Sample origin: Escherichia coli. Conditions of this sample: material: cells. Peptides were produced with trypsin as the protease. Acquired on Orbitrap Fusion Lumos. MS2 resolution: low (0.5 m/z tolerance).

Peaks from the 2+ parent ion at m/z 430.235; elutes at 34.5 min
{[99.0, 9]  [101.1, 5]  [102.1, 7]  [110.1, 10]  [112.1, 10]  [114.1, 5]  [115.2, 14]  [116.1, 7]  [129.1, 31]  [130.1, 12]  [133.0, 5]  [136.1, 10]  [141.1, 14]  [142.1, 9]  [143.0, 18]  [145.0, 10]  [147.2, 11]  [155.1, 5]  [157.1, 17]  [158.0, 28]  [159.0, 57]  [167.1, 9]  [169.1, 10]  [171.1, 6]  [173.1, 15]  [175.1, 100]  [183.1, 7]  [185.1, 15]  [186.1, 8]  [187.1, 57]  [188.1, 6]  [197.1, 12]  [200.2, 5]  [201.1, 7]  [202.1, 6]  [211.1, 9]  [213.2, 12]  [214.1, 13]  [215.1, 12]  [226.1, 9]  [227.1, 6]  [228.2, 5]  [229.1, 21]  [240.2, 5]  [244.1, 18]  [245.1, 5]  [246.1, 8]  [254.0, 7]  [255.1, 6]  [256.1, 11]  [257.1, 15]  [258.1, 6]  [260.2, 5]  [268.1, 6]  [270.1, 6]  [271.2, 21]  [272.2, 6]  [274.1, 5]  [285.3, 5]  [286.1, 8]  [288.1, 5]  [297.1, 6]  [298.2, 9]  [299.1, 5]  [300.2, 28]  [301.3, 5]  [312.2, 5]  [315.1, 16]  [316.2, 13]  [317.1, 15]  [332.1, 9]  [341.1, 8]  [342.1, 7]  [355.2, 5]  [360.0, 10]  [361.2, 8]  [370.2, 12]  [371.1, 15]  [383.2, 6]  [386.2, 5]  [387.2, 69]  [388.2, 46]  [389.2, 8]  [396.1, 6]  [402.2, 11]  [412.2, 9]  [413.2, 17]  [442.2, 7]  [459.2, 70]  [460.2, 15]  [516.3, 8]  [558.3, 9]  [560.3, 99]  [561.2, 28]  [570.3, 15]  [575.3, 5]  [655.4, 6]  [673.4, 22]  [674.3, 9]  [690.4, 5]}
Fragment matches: 157.1 is y1-H2O | 159.0 is a2 | 169.1 is b2-H2O | 175.1 is y1 | 187.1 is b2 | 229.1 is y2-NH3 | 246.1 is y2 | 300.2 is b3 | 317.1 is y3 | 383.2 is b4-H2O | 388.2 is y4 | 389.2 is y4 M+1 | 442.2 is y5-NH3 | 459.2 is y5 | 460.2 is y5 M+1 | 560.3 is y6 | 561.2 is y6 M+1 | 655.4 is y7-H2O | 673.4 is y7 | 674.3 is y7 M+1
Sequences that fit:
1. DALTAAAAR (prob. 0.99)
Modifications: none; Chemical formula: C35H62N12O13; Cleavages seen: 7 of 8; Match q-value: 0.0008; Protein: Phosphogluconate dehydratase (edd, P0ADF7); Location: 255-263; Protein's organism: Escherichia coli; Neutral mass: 858.455 Da; Residues whose order the peaks leave open: D1-A2